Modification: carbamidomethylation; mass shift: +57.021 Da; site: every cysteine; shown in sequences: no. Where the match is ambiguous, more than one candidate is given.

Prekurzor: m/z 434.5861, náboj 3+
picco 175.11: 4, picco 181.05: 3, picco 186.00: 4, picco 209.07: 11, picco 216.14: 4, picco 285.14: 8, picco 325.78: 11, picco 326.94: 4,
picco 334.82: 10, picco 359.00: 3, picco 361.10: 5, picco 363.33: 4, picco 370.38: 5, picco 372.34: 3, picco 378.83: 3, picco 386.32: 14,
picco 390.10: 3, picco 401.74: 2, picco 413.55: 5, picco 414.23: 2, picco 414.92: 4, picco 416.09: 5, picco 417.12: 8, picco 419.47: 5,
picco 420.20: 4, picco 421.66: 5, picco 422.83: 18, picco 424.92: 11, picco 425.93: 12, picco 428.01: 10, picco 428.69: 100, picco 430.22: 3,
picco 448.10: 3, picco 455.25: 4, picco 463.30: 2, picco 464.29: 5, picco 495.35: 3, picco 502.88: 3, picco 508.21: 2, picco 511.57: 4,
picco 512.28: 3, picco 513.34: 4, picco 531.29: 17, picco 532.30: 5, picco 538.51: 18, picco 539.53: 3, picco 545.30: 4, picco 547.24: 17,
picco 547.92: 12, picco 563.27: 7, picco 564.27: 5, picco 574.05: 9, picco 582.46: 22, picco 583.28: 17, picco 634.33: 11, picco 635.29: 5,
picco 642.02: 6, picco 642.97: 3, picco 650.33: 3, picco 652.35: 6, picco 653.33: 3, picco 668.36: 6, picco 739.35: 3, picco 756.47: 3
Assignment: HAALAVAHTAALR
ID confidence: 99%
Formula: C57H96N20O15
Theoretical neutral mass: 1300.7364 Da
Mass error: +0.1 ppm
Intensity explained: 52%
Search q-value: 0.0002
Protein match: Uncharacterized protein (CHLRE_04g217904v5, A0A2K3DTE5)
Location: 270-282
Protein's organism: Chlamydomonas reinhardtii
Identified fragments: 428.69 [precursor-18^3] | 538.51 [y11-18^2] | 531.29 [y5] | 547.24 [y11^2] | 386.32 [b8^2] | 634.33 [b7] | 325.78 [y6-18^2] | 209.07 [b2] | 334.82 [y6^2] | 574.05 [y12-18^2] | 563.27 [b6] | 668.36 [y6] | 532.30 [y5+i] | 635.29 [b7+i] | 464.29 [b5] | 545.30 [b6-18] | 455.25 [y9^2] | 175.11 [y1] | 430.22 [y4] | 739.35 [y7] | 181.05 [a2]

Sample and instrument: Taxon: Chlamydomonas reinhardtii. Sample conditions: run type: fraction series; strain: UTEX 2337 (cell wall-less); material: whole cells; extract: nuclear extract (CelLytic PN kit); method: size exclusion fractionation (BioSep-SEC-s4000), Orbitrap Fusion; fraction: 14. Proteins were subjected to digestion with trypsin. Fragment tolerance: 0.5 m/z.